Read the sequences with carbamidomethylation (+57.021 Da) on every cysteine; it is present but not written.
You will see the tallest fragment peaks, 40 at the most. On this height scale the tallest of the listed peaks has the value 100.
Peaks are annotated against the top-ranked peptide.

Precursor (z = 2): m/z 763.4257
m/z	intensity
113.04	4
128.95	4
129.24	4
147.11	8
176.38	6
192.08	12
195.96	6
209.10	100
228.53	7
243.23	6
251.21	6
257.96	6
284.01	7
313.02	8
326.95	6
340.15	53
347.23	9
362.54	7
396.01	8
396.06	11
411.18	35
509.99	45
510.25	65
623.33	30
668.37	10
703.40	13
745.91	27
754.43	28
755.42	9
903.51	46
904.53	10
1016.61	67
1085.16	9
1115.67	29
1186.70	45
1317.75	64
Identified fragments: 147.11 y1 +K | 347.23 y3 +TV | 703.40 y6 +QDL | 903.51 y8 +SI | 1016.61 y9 +L | 1115.67 y10 +V | 1186.70 y11 +A | 1317.75 y12 +M | 209.10 b2 +AH | 340.15 b3 +M | 411.18 b4 +A | 510.25 b5 +V | 623.33 b6 +L | 754.43 p-H2O++
Candidate: AHMAVLSIQDLTVK
Conf.: 99%
Other contenders: none in contention
Modified residues: none
Precursor mass error: +2.3 ppm
Share of listed intensity explained: 73%
Cleavages seen: 8 of 13
From protein: Junction-mediating and -regulatory protein (JMY, Q8N9B5)
Residues whose order the peaks leave open: A1-H2, S7-I8, Q9-L11, T12-V13

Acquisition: The sample was taken from Homo sapiens. The digest was prepared with trypsin. Acquired with HCD fragmentation.